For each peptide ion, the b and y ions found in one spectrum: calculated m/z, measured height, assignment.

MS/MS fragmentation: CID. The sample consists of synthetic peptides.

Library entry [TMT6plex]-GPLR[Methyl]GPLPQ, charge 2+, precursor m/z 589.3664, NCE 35
(244.13 1000) y2
(287.19 200) b1
(334.23 140) b4(2+)
(357.21 30) y3
(362.74 130) b5(2+)
(384.24 20) b2
(411.26 120) b6(2+)
(446.27 20) y8(2+)
(454.27 830) y4
(467.81 720) b7(2+)
(497.33 250) b3
(511.29 110) y5
(516.33 490) b8(2+)
(667.45 170) b4
(681.40 70) y6
(724.47 70) b5
(794.49 10) y7
(821.52 30) b6
(891.54 310) y8
(934.60 660) b7

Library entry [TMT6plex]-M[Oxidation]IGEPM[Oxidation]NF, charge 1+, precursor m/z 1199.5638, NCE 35
(377.21 50) b1
(490.29 90) b2
(524.22 80) y4
(547.31 40) b3
(676.35 1000) b4
(773.41 20) b5
(823.37 100) y7
(920.44 60) b6
(1034.48 240) b7

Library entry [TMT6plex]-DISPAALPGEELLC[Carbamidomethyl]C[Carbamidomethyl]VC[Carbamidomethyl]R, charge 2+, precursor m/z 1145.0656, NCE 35
(345.20 100) b1
(458.28 130) b2
(545.31 260) b3
(594.25 30) y4
(642.37 20) b4
(696.81 20) y11(2+)
(713.40 170) b5
(754.28 60) y5
(784.44 480) b6
(867.36 60) y6
(872.91 10) y15(2+)
(897.52 570) b7
(980.45 90) y7
(994.58 10) b8
(1051.60 10) b9
(1109.49 80) y8
(1180.64 30) b10
(1238.53 20) y9
(1295.55 60) y10
(1309.68 40) b11
(1392.61 1000) y11
(1422.77 30) b12
(1505.69 220) y12
(1535.85 40) b13
(1576.73 80) y13
(1647.77 40) y14
(1695.88 20) b14
(1744.82 300) y15
(1831.85 160) y16
(1855.91 10) b15
(1944.93 100) y17
(1954.98 10) b16

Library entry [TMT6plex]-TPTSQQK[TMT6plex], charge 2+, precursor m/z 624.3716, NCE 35
(331.22 310) b1
(376.28 150) y1
(459.27 130) y6(2+)
(504.33 120) y2
(529.32 70) b3
(632.39 40) y3
(719.42 90) y4
(744.41 60) b5
(820.47 40) y5
(872.47 70) b6
(917.53 1000) y6

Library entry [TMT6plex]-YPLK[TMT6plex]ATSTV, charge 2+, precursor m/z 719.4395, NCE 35
(393.23 490) b1
(480.82 140) b4(2+)
(490.29 10) b2
(516.34 160) b5(2+)
(523.33 110) y8(2+)
(566.86 300) b6(2+)
(603.37 60) b3
(610.38 370) b7(2+)
(660.90 410) b8(2+)
(835.51 50) y6
(948.59 20) y7
(960.63 30) b4
(1031.67 20) b5
(1045.65 1000) y8

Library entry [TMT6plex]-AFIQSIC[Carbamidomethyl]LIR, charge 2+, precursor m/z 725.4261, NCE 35
(288.20 30) y2
(301.21 400) b1
(381.22 20) y6(2+)
(401.29 80) y3
(448.28 670) b2
(501.79 20) y8(2+)
(561.36 650) b3
(674.40 170) y5
(689.42 600) b4
(761.43 390) y6
(776.45 360) b5
(889.49 1000) y7
(1002.58 620) y8
(1049.57 330) b7
(1149.64 760) y9
(1162.65 350) b8
(1275.73 310) b9

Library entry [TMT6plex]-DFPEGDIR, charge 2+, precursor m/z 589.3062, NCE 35
(175.12 30) y1
(288.20 670) y2
(345.20 80) b1
(460.25 60) y4
(492.27 70) b2
(686.35 30) y6
(718.36 80) b4
(833.42 70) y7
(890.41 1000) b6
(1003.49 40) b7

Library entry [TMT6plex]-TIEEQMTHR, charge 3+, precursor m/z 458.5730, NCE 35
(156.59 40) y2(2+)
(175.12 160) y1
(207.12 50) y3(2+)
(272.64 90) y4(2+)
(312.18 230) y2
(331.22 70) b1
(336.67 110) y5(2+)
(401.19 190) y6(2+)
(413.23 880) y3
(444.30 760) b2
(522.25 30) y8(2+)
(544.27 890) y4
(573.34 1000) b3
(600.30 140) b8(2+)
(672.32 210) y5
(702.39 480) b4
(801.37 50) y6
(830.45 330) b5
(961.49 30) b6
(1062.53 20) b7

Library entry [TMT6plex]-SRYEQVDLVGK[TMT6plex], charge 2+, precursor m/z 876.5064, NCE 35
(376.28 80) y1
(433.30 270) y2
(473.30 90) b2
(532.37 90) y3
(554.29 80) b7(2+)
(610.83 30) b8(2+)
(636.37 30) b3
(645.45 910) y4
(660.36 10) b9(2+)
(688.87 20) b10(2+)
(718.41 20) y10(2+)
(760.48 120) y5
(765.41 200) b4
(859.55 150) y6
(893.47 40) b5
(987.60 140) y7
(992.54 70) b6
(1107.56 1000) b7
(1116.65 30) y8
(1220.65 70) b8
(1279.71 90) y9
(1319.72 150) b9
(1376.74 60) b10

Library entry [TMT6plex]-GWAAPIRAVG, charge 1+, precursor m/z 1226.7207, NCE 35
(402.25 10) y4
(473.27 250) b2
(544.31 540) b3
(612.38 120) y6
(615.35 1000) b4
(683.42 110) y7
(712.40 80) b5
(754.46 70) y8
(825.48 200) b6
(940.54 90) y9
(981.58 400) b7
(1052.62 280) b8
(1151.69 310) b9

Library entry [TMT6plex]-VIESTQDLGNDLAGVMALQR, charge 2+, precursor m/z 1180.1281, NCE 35
(416.26 20) y3
(442.32 100) b2
(487.30 70) y4
(571.37 390) b3
(594.31 60) y11(2+)
(618.34 250) y5
(658.40 70) b4
(717.41 110) y6
(759.45 130) b5
(774.43 130) y7
(800.91 40) y15(2+)
(845.47 180) y8
(851.43 20) y16(2+)
(887.50 200) b6
(894.95 20) y17(2+)
(958.55 820) y9
(959.47 450) y18(2+)
(1002.53 1000) b7
(1016.01 60) y19(2+)
(1073.58 320) y10
(1115.61 510) b8
(1172.64 40) b9
(1187.62 60) y11
(1244.64 470) y12
(1286.68 140) b10
(1357.73 880) y13
(1401.71 560) b11
(1472.75 320) y14
(1514.79 120) b12
(1585.83 230) b13
(1600.81 70) y15
(1642.85 60) b14
(1741.92 190) b15
(1788.89 220) y17
(1917.93 170) y18

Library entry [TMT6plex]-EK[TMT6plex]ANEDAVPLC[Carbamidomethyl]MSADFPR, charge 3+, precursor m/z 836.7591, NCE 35
(272.17 28) y2
(359.21 28) b1
(394.26 14) b3(2+)
(419.24 153) y3
(451.28 42) b4(2+)
(492.21 14) y8(2+)
(515.80 83) b5(2+)
(534.27 69) y4
(548.75 28) y9(2+)
(573.31 917) b6(2+)
(597.28 139) y10(2+)
(605.30 42) y5
(608.83 861) b7(2+)
(646.81 42) y11(2+)
(658.37 1000) b8(2+)
(682.33 42) y12(2+)
(692.34 83) y6
(706.89 69) b9(2+)
(716.47 42) b2
(739.84 56) y13(2+)
(763.43 153) b10(2+)
(787.51 139) b3
(804.36 250) y14(2+)
(823.38 181) y7
(843.45 28) b11(2+)
(861.38 42) y15(2+)
(901.55 28) b4
(908.97 56) b12(2+)
(952.49 42) b13(2+)
(983.41 139) y8
(988.01 42) b14(2+)
(1030.59 28) b5
(1045.52 208) b15(2+)
(1075.53 56) y17(2+)
(1096.49 83) y9
(1119.05 14) b16(2+)
(1145.62 69) b6
(1167.58 69) b17(2+)
(1193.54 514) y10
(1216.66 56) b7
(1292.61 28) y11
(1315.73 250) b8
(1363.65 56) y12